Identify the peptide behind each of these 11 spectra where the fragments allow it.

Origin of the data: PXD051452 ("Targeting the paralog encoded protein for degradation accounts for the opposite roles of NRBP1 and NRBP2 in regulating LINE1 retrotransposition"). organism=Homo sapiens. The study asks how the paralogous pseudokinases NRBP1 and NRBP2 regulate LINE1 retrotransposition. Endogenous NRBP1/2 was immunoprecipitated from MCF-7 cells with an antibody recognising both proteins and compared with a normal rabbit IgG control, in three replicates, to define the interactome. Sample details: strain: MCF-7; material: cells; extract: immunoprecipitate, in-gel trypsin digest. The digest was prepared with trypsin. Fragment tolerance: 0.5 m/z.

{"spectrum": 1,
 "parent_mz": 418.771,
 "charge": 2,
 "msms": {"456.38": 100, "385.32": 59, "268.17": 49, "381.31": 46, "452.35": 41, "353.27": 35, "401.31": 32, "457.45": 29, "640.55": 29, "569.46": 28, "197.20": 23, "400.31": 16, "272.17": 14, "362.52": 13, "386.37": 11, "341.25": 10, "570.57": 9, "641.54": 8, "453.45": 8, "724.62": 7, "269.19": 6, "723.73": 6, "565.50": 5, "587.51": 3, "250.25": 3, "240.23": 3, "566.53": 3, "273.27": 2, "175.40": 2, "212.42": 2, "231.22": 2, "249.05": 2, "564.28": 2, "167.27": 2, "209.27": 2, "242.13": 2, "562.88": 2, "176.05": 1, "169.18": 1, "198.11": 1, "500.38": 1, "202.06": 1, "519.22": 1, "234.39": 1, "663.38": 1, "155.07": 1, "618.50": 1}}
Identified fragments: none made
Sequences that fit: no peptide assigned

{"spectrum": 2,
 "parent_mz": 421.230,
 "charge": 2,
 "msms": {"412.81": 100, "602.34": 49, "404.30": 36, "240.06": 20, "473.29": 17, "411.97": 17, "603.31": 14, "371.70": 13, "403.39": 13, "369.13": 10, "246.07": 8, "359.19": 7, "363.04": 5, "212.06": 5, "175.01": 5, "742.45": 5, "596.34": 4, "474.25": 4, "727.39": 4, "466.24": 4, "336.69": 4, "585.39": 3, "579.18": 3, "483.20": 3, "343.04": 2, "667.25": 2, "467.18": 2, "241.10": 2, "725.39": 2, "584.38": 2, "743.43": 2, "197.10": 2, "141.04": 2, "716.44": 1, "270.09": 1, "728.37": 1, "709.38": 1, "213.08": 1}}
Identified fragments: none made
Sequences that fit: no reliable match

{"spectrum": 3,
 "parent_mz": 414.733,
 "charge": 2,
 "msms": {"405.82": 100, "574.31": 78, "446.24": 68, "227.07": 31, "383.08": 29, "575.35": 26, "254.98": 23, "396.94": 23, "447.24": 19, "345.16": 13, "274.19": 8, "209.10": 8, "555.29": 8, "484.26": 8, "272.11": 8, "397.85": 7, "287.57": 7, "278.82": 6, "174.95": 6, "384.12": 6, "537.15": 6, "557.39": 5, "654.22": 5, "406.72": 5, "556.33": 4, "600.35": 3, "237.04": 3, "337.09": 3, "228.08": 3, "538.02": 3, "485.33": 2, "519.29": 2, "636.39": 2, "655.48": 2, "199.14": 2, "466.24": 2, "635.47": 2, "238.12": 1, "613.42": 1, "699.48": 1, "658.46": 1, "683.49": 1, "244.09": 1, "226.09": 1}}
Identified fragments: 174.95 y1, 227.07 a2, 237.04 b2-H2O, 254.98 b2, 274.19 y2, 345.16 y3, 383.08 b3, 384.12 b3 isotope, 405.82 precursor-H2O++, 446.24 y4, 447.24 y4 isotope, 484.26 b4, 485.33 b4 isotope, 537.15 b5-H2O, 555.29 b5, 574.31 y5, 575.35 y5 isotope, 636.39 b6-H2O, 654.22 b6, 655.48 y6-H2O
Sequences that fit:
1) [Delta:H(2)C(2)]-EVQTAVR | 90%
Bonds covered: 5 of 6

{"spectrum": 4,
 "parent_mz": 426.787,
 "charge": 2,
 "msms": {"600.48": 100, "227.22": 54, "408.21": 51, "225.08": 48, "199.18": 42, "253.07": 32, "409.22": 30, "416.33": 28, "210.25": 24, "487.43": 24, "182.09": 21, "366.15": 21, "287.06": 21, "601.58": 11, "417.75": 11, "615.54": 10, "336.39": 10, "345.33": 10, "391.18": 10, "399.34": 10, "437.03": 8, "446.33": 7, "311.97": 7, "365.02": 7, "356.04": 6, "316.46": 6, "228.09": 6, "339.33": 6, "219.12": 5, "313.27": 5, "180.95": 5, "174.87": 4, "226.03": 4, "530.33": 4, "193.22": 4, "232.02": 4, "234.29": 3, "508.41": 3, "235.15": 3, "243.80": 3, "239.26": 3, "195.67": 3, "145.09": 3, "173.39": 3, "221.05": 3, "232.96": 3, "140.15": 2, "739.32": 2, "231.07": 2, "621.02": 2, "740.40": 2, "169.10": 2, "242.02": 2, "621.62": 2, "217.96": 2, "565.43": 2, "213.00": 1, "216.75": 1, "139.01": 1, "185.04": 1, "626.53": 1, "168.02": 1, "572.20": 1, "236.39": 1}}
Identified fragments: 140.15 b1, 225.08 a2, 253.07 b2, 345.33 y3, 366.15 b3, 399.34 y4-NH3, 416.33 y4, 417.75 precursor-H2O++, 487.43 y5, 508.41 b5, 600.48 y6, 601.58 y6 isotope
Sequences that fit:
1) [Delta:H(2)C(2)]-LLLAALGR | 80%
2) something else | 20%

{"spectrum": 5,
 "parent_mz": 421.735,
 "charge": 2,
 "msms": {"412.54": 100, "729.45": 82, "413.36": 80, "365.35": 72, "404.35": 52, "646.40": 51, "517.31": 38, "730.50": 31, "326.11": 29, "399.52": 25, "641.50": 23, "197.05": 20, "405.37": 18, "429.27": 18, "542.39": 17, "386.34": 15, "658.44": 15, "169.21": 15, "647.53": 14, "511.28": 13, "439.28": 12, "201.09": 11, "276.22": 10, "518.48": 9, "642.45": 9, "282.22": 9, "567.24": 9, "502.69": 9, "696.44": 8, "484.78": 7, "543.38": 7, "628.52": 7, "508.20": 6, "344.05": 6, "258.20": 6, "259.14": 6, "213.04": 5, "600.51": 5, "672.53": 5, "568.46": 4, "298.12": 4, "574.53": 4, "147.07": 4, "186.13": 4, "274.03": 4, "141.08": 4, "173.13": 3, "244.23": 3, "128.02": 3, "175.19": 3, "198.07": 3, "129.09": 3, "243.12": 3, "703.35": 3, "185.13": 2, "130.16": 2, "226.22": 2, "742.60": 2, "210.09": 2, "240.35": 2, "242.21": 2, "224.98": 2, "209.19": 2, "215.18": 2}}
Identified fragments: 147.07 y1, 169.21 a2, 197.05 b2, 258.20 y2-H2O, 276.22 y2, 298.12 a3, 326.11 b3, 404.35 y3, 405.37 y3 isotope, 412.54 precursor-H2O++, 439.28 b4, 517.31 y4, 518.48 y4 isotope, 567.24 b5, 646.40 y5, 647.53 y5 isotope, 696.44 b6, 703.35 y6
Sequences that fit:
1) [Delta:H(2)C(2)]-LGELQEK | 60%
2) something else | 40%

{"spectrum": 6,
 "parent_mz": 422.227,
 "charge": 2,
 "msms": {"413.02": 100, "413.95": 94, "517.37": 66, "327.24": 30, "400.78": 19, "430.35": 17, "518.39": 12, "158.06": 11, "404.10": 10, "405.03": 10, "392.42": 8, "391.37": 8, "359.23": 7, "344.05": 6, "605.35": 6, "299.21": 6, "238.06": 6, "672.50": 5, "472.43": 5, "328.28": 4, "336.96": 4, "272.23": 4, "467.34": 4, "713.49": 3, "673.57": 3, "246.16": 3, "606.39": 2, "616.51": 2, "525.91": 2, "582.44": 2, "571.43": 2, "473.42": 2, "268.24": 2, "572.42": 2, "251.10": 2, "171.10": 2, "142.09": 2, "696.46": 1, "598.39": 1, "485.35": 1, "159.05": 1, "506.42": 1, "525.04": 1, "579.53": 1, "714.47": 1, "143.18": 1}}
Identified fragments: 158.06 y1-NH3, 246.16 y2, 299.21 a2, 327.24 b2, 359.23 y3, 413.02 precursor-H2O++, 430.35 y4, 467.34 b4-H2O, 517.37 y5, 518.39 y5 isotope, 598.39 b5
Sequences that fit:
1) [Delta:H(2)C(2)]-NWSAIAR | 90%
Bonds covered: 4 of 6

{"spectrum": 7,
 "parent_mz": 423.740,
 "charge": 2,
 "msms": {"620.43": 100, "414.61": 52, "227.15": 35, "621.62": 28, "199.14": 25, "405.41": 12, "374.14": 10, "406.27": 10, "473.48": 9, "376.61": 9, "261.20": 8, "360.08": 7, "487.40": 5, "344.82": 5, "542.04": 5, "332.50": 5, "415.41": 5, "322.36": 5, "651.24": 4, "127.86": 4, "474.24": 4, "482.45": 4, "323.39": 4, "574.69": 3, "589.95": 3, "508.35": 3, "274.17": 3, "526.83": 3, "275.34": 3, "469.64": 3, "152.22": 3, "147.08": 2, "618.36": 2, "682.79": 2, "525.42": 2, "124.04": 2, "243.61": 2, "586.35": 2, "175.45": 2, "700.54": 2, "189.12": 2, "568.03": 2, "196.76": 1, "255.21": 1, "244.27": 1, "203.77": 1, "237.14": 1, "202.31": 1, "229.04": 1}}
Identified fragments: 147.08 y1, 199.14 a2, 227.15 b2, 261.20 y3, 374.14 b3, 414.61 precursor-H2O++, 473.48 y5, 487.40 b4, 620.43 y6, 621.62 y6 isotope
Sequences that fit:
1) [Delta:H(2)C(2)]-AEFIVGGK | 80%
2) something else | 20%

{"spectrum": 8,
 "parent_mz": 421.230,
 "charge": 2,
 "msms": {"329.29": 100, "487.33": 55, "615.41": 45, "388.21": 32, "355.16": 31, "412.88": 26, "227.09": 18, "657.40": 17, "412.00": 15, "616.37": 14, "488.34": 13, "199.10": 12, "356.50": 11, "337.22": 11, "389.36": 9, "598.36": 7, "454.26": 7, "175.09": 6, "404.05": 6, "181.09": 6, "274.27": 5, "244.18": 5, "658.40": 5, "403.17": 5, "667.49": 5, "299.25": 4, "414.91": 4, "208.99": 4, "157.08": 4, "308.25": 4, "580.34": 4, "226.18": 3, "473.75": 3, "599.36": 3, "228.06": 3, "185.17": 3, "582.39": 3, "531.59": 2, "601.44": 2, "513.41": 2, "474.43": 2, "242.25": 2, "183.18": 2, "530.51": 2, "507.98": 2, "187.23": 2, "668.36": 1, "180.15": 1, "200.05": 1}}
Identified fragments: 157.08 y1-H2O, 175.09 y1, 199.10 a2, 227.09 b2, 244.18 y4++, 274.27 y2, 308.25 y5++, 337.22 b3-H2O, 355.16 b3, 388.21 y3, 389.36 y3 isotope, 454.26 b4, 487.33 y4, 488.34 y4 isotope, 598.36 y5-NH3, 599.36 y5-NH3 isotope, 615.41 y5, 616.37 y5 isotope, 667.49 b6
Sequences that fit:
1) [Delta:H(2)C(2)]-EAQVNVR | 85%
2) something else | 15%
Bonds covered: 5 of 6

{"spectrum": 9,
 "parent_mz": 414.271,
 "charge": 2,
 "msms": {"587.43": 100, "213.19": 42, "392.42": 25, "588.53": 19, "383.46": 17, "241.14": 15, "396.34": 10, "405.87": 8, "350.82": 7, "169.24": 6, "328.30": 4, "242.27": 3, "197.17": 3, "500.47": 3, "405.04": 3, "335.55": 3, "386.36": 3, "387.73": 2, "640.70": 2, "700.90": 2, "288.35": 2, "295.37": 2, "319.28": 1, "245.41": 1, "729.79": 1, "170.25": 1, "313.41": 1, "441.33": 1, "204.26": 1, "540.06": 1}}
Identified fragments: 213.19 a2, 241.14 b2, 288.35 y2, 328.30 b3, 350.82 y6++, 500.47 y4, 587.43 y5, 588.53 y5 isotope
Sequences that fit:
1) [Delta:H(2)C(2)]-TISLVIR | 85%
2) something else | 15%
Bonds covered: 4 of 6

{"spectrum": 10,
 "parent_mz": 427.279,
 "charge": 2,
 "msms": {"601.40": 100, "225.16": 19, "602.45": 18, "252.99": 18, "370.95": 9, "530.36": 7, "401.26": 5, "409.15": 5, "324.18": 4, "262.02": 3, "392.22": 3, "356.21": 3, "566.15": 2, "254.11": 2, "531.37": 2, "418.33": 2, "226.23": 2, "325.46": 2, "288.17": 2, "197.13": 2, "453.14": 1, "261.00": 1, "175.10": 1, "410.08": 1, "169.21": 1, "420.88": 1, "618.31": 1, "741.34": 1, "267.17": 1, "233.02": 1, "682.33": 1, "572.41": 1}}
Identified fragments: 225.16 a2, 252.99 b2, 324.18 b3, 401.26 y3, 418.33 precursor-H2O++, 530.36 y4, 531.37 y4 isotope, 566.15 b5, 601.40 y5, 602.45 y5 isotope
Sequences that fit:
1) [Delta:H(2)C(2)]-LLAEILR | 75%
2) something else | 25%

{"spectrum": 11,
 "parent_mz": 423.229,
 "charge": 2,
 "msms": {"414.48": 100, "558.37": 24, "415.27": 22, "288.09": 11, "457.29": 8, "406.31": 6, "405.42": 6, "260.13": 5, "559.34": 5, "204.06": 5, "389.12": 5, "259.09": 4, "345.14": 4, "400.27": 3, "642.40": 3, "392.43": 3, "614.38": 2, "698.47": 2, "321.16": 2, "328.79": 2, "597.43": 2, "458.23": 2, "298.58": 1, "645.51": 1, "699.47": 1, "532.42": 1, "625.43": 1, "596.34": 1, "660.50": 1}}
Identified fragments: 204.06 y2, 260.13 a2, 288.09 b2, 389.12 b3, 400.27 y4, 414.48 precursor-H2O++, 457.29 y5, 458.23 y5 isotope, 558.37 y6, 559.34 y6 isotope, 614.38 a6, 642.40 b6
Sequences that fit:
1) [Delta:H(2)C(2)]-FNTGPVGK | 80%
2) something else | 20%